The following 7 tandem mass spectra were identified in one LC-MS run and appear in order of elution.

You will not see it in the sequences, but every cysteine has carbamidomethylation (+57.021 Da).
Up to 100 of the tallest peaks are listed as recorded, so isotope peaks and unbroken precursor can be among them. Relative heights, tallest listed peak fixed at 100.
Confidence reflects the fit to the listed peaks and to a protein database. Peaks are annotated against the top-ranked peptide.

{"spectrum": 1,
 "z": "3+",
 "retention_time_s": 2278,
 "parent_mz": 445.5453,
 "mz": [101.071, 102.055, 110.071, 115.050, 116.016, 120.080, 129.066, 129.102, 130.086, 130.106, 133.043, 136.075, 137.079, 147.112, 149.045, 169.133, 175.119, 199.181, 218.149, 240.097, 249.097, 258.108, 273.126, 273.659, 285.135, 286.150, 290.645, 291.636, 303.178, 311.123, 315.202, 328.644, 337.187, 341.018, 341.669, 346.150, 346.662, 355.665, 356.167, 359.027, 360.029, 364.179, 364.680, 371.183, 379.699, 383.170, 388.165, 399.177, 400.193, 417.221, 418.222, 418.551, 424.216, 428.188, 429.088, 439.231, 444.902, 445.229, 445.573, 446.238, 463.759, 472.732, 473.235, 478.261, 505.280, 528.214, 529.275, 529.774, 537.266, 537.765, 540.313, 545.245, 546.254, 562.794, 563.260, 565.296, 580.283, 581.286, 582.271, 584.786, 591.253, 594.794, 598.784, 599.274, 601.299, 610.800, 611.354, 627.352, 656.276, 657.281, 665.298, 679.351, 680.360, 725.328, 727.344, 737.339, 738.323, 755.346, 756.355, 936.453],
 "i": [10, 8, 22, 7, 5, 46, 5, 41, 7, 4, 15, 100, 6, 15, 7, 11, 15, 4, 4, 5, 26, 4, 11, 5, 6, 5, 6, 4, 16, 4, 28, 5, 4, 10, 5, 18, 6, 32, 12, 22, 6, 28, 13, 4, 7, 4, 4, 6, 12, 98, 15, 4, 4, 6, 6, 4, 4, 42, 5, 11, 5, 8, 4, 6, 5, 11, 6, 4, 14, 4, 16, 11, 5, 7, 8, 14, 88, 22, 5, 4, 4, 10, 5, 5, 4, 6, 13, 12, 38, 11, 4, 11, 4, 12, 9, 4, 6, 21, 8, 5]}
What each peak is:
175.119: y1 +R
303.178: y2 +Q
417.221: y3 +N
580.283: y4 +Y
290.645: y4^2
679.351: y5 +V
936.453: y7 +EQ
537.266: y8^2 +H
610.800: y9^2 +F
115.050: b2 +GG
399.177: b4 +FH
528.214: b5 +E
656.276: b6 +Q
328.644: b6^2
755.346: b7 +V
286.150: y2-17
400.193: y3-17
563.260: y4-17
737.339: b7-18
738.323: b7-17
371.183: a4
240.097: internal EQ-18
258.108: internal EQ
285.135: internal FH
101.071: imm Q
102.055: imm E
110.071: imm H
120.080: imm F
136.075: imm Y
137.079: imm Y iso1
418.222: y3 iso1
537.765: y8^2 iso1
581.286: y4 iso1
657.281: b6 iso1
680.360: y5 iso1
756.355: b7 iso1
Candidate: GGFHEQVYNQR
ID confidence: 99%
Precursor error: -1.7 ppm
Observed mass: 1333.614 Da
Likely co-fragmented peptide: KPGSIGACSYPAK/3 at m/z 445.90, with y1 147.112, y2 218.149, y3 315.202, b6 540.313, y5 565.296, b7 611.354, y6 725.328

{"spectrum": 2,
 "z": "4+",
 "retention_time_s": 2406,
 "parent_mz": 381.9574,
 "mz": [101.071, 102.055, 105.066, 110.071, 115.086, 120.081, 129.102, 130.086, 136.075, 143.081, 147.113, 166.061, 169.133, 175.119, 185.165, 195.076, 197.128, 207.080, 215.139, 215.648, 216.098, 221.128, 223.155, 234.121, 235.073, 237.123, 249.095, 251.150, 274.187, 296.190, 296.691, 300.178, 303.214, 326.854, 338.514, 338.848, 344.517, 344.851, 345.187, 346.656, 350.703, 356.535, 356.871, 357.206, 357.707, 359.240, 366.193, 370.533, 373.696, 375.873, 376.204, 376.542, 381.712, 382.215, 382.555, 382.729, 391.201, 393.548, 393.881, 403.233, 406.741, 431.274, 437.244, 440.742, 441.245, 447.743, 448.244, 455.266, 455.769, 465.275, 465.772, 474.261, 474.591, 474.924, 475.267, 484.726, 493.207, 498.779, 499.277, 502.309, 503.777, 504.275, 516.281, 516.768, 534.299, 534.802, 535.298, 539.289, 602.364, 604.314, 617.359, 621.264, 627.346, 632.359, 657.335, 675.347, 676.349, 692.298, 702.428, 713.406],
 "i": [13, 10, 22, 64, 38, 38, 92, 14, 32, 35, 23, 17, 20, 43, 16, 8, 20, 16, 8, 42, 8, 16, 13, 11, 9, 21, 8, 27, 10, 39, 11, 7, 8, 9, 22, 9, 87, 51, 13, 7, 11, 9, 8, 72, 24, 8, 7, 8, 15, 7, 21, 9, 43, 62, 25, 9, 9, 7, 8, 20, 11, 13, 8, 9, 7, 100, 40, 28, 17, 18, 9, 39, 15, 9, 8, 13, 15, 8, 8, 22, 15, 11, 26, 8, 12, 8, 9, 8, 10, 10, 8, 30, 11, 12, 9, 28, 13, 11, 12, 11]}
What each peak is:
175.119: y1 +R
303.214: y2 +K
431.274: y3 +Q
502.309: y4 +A
702.428: y6 +SL
534.299: y9^2 +HEV
356.535: y9^3
437.244: y11^3 +LE
216.098: b2 +SQ
101.071: imm Q
102.055: imm E
110.071: imm H
356.871: y9^3 iso1
534.802: y9^2 iso1
535.298: y9^2 iso2
Candidate: SQLEHEVSLAQKR
ID confidence: 90%
Precursor error: -3.3 ppm
Observed mass: 1523.800 Da

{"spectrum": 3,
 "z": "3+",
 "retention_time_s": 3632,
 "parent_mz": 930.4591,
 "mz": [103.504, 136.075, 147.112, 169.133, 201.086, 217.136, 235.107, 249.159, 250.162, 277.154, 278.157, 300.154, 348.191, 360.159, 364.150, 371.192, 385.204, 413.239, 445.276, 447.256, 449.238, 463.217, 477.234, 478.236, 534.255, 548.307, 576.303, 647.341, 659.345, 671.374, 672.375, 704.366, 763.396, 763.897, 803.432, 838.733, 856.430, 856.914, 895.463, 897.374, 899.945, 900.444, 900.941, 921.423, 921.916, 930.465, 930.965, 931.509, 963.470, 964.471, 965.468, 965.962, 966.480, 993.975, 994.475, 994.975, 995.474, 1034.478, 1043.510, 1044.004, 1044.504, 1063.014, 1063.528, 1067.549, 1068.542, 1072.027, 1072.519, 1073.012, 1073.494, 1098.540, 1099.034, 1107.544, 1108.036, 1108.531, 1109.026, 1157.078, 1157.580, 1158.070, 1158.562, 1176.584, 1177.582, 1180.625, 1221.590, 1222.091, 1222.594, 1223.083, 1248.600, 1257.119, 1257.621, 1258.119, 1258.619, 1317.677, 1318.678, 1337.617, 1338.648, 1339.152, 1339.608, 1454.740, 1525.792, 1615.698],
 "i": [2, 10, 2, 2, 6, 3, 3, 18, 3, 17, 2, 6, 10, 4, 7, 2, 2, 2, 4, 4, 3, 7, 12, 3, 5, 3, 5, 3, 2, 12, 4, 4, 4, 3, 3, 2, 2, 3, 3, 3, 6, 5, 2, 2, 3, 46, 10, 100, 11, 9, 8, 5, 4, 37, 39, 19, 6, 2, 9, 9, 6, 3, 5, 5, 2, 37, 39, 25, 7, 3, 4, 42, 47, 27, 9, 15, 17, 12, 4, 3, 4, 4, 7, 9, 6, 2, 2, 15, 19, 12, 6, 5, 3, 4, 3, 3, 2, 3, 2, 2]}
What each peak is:
147.112: y1 +K
445.276: y5
671.374: y7 +PE
895.463: y9 +SH
1067.549: y11 +TA
1180.625: y12 +L
1317.677: y13 +H
659.345: y13^2
1454.740: y14 +H
1525.792: y15 +A
763.396: y15^2
856.430: y17^2 +AD
899.945: y18^2 +S
993.975: y20^2 +GM
1043.510: y21^2 +V
1072.027: y22^2 +G
1107.544: y23^2 +A
1157.078: y24^2 +V
1221.590: y25^2 +E
1257.119: y26^2 +A
1338.648: y27^2 +Y
277.154: b2 +IY
348.191: b3 +A
477.234: b4 +E
576.303: b5 +V
647.341: b6 +A
704.366: b7 +G
803.432: b8 +V
1063.014: y22-18^2
1063.528: y22-17^2
1098.540: y23-18^2
1099.034: y23-17^2
1248.600: y26-17^2
249.159: a2
449.238: a4
548.307: a5
930.465: precursor^3
201.086: internal AE
235.107: internal YA
300.154: internal AEV
364.150: internal YAE
371.192: internal AEVA
463.217: internal YAEV
136.075: imm Y
250.162: a2 iso1
278.157: b2 iso1
478.236: b4 iso1
672.375: y7 iso1
763.897: y15^2 iso1
900.444: y18^2 iso1
900.941: y18^2 iso2
994.475: y20^2 iso1
994.975: y20^2 iso2
995.474: y20^2 iso3
1044.004: y21^2 iso1
1044.504: y21^2 iso2
1108.036: y23^2 iso1
1108.531: y23^2 iso2
1109.026: y23^2 iso3
1157.580: y24^2 iso1
1222.091: y25^2 iso1
1222.594: y25^2 iso2
1257.621: y26^2 iso1
1258.119: y26^2 iso2
1258.619: y26^2 iso3
1318.678: y13 iso1
1339.152: y27^2 iso1
Candidate: IYAEVAGVGMSADAHHLTASHPEGLGAK
ID confidence: 99%
Precursor error: -1.7 ppm
Observed mass: 2788.355 Da

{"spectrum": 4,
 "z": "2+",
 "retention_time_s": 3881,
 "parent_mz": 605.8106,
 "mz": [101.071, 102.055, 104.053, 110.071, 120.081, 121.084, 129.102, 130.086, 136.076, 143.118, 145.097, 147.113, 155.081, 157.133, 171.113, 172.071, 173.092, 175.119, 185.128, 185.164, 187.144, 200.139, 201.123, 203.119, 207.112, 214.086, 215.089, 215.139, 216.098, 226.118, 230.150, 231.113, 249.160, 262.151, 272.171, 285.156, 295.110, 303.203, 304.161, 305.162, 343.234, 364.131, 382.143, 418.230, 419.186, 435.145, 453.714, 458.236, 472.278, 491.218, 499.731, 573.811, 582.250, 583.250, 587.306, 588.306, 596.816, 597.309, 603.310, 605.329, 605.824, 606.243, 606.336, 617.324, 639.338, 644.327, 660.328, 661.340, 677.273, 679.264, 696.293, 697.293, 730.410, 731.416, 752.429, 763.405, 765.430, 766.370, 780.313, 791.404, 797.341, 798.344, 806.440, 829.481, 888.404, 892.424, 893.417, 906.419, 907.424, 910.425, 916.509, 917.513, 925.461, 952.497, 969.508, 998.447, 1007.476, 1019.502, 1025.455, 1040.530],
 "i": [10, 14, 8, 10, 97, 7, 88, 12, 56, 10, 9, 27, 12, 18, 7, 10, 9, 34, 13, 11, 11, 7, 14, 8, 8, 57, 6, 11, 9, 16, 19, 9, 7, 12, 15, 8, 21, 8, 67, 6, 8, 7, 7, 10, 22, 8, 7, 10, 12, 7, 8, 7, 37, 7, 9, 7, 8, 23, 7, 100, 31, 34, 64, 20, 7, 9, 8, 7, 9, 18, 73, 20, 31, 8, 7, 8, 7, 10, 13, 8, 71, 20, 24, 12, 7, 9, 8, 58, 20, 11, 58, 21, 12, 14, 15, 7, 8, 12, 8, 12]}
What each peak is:
147.113: y1 +K
303.203: y3 +GV
418.230: y4 +D
617.324: y6 +AQ
730.410: y7 +L
829.481: y8 +V
916.509: y9 +S
295.110: b2 +FM(ox)
382.143: b3 +S
129.102: y1-18
130.086: y1-17
231.113: b2-64
364.131: b3-18
573.811: precursor-64^2
101.071: imm Q
104.053: imm M
120.081: imm F
121.084: imm F iso1
731.416: y7 iso1
917.513: y9 iso1
Candidate: FM(ox)SVLAQDGVK
ID confidence: 99%
Precursor error: +0.2 ppm
Taxon: Bacteroides intestinalis
Observed mass: 1209.607 Da

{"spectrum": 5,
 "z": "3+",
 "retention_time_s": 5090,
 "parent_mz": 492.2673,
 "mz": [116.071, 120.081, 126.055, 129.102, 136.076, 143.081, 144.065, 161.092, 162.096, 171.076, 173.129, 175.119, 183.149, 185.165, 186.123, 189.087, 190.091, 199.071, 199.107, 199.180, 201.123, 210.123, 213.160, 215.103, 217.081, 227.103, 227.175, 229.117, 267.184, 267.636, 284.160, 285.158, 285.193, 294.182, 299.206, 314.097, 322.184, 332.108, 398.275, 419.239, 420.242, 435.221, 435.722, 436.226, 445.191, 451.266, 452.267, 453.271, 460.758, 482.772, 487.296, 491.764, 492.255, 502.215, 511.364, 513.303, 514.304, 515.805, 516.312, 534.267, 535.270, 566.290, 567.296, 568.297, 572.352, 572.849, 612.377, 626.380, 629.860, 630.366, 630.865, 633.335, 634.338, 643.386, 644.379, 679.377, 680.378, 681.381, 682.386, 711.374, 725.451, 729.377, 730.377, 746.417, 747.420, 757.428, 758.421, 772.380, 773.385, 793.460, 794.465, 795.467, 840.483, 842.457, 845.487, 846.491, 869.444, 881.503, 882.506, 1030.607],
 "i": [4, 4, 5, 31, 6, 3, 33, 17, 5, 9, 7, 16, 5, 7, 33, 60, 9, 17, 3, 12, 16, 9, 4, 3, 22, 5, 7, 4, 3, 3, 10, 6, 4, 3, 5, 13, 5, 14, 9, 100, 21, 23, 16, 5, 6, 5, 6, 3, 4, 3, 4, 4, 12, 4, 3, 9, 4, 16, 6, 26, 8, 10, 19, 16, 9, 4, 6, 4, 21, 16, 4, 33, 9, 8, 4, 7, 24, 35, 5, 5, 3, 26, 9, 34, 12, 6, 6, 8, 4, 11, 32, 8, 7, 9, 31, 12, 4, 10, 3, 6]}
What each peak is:
175.119: y1 +R
322.184: y2 +F
419.239: y3 +P
210.123: y3^2
534.267: y4 +D
267.636: y4^2
633.335: y5 +V
746.417: y6 +I
845.487: y7 +V
487.296: y8^2 +K
1030.607: y9 +G
515.805: y9^2
572.352: y10^2 +I
629.860: y11^2 +D
420.242: y11^3
680.378: y12^2 +T
217.081: b2 +DT
332.108: b3 +D
445.191: b4 +I
502.215: b5 +G
729.377: b7 +KV
842.457: b8 +I
199.071: b2-18
314.097: b3-18
189.087: a2
185.165: internal VI-28
186.123: internal GK
201.123: internal DI-28
213.160: internal VI
215.103: internal VD
229.117: internal DI
285.193: internal GKV
299.206: internal IGK
398.275: internal IGKV
120.081: imm F
190.091: a2 iso1
535.270: y4 iso1
572.849: y10^2 iso1
630.366: y11^2 iso1
630.865: y11^2 iso2
634.338: y5 iso1
730.377: b7 iso1
747.420: y6 iso1
846.491: y7 iso1
Candidate: DTDIGKVIVDPFR
ID confidence: 99%
Precursor error: -1.8 ppm
Observed mass: 1473.780 Da

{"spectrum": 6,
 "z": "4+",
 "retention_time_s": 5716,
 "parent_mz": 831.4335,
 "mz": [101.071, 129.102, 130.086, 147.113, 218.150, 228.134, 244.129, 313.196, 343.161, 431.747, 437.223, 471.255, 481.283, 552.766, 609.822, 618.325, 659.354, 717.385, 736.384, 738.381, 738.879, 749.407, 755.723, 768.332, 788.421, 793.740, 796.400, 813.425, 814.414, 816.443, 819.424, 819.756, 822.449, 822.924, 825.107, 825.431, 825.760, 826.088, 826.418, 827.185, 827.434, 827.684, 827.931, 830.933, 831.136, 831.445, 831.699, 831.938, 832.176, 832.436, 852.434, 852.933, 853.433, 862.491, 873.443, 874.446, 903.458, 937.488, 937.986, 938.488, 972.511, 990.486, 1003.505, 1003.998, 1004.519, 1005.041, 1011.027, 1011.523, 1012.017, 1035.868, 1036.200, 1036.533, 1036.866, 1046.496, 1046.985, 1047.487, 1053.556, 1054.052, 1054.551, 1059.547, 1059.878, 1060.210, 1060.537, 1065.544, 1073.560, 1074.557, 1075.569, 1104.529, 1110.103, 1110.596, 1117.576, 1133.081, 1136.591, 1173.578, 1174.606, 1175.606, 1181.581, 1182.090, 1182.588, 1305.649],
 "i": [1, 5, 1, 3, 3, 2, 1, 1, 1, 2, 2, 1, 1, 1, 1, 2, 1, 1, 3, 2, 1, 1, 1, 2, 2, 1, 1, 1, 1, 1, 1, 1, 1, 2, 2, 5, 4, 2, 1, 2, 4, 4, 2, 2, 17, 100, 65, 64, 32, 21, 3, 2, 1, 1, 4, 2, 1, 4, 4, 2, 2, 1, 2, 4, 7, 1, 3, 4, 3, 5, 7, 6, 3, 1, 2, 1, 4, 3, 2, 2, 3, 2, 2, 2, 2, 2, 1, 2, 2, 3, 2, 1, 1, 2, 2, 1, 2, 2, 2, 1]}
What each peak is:
147.113: y1 +K
218.150: y2 +A
903.458: y8
990.486: y9 +S
1104.529: y10 +N
552.766: y10^2
1003.505: y18^2
1181.581: y21^2 +EQV
313.196: b3 +GVR
749.407: b7
862.491: b8 +L
431.747: b8^2
481.283: b9^2 +V
609.822: b11^2 +EQ
816.443: b15^2
1053.556: b19^2
1110.103: b20^2 +L
1035.868: b28^3
1059.547: b29^3 +A
130.086: y1-17
814.414: y7-18
618.325: b6-17
1073.560: b10-17
937.488: b17-18^2
129.102: a2
827.185: precursor-17^4
101.071: imm Q
827.434: precursor-17^4 iso1
827.684: precursor-17^4 iso2
827.931: precursor-17^4 iso3
937.986: b17-18^2 iso1
938.488: b17-18^2 iso2
1003.998: y18^2 iso1
1036.200: b28^3 iso1
1036.533: b28^3 iso2
1036.866: b28^3 iso3
1054.052: b19^2 iso1
1054.551: b19^2 iso2
1059.878: b29^3 iso1
1060.210: b29^3 iso2
1060.537: b29^3 iso3
1074.557: b10-17 iso1
1075.569: b10-17 iso2
1110.596: b20^2 iso1
1182.090: y21^2 iso1
1182.588: y21^2 iso2
Candidate: GVRPPQNLVEQVASRPYDVLNSAEAREEAK
ID confidence: 99%
Precursor error: -0.5 ppm
Taxon: Bacteroides intestinalis
Observed mass: 3321.705 Da

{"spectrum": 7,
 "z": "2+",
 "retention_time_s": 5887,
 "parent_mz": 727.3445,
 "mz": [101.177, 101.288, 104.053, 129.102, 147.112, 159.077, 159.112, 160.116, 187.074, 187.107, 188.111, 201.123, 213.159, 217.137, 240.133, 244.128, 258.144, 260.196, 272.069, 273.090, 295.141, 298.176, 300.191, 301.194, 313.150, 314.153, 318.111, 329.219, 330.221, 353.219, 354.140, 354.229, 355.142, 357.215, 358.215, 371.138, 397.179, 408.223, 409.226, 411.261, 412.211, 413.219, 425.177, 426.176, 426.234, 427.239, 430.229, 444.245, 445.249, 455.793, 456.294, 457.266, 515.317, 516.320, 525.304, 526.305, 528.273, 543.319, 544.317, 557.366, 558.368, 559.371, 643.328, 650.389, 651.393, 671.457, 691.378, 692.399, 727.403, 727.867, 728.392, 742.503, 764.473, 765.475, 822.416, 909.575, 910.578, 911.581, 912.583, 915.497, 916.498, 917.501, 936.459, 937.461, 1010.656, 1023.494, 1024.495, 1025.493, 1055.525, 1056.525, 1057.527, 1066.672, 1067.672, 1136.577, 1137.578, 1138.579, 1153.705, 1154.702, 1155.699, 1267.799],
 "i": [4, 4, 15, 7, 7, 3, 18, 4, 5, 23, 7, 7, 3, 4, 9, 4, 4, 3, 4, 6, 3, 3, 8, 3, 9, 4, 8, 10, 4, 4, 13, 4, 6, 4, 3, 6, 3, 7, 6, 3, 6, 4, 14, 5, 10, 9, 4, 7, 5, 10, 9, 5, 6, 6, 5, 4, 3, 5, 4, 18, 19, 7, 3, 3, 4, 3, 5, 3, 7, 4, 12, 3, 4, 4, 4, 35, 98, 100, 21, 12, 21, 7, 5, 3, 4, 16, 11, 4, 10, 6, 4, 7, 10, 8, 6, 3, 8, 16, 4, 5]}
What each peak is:
147.112: y1 +K
260.196: y2 +I
691.378: y6
822.416: y7 +M
936.459: y8 +N
1023.494: y9 +S
1136.577: y10 +L
187.074: b2 +DA
318.111: b3 +M
129.102: y1-18
159.077: a2
104.053: imm M
937.461: y8 iso1
1024.495: y9 iso1
1025.493: y9 iso2
1137.578: y10 iso1
1138.579: y10 iso2
Candidate: DAMLSNMACSLIK
ID confidence: 90%
Precursor error: -2.1 ppm
Taxon: Parabacteroides distasonis
Observed mass: 1452.674 Da

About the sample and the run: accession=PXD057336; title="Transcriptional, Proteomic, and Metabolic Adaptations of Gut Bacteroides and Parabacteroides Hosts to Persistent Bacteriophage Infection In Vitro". Pellets and lyophilized supernatants were lysed in SDS/TEAB, reduced with DTT, alkylated with IAA and trypsin-digested on S-Trap columns. 1D nanoLC-MS/MS ran on a 75 cm C18 column with a 140 min gradient on an Orbitrap Exploris 480, top-15 DDA. Digestion was done with trypsin. Fragment spectra were generated by HCD and measured on Orbitrap Exploris 480.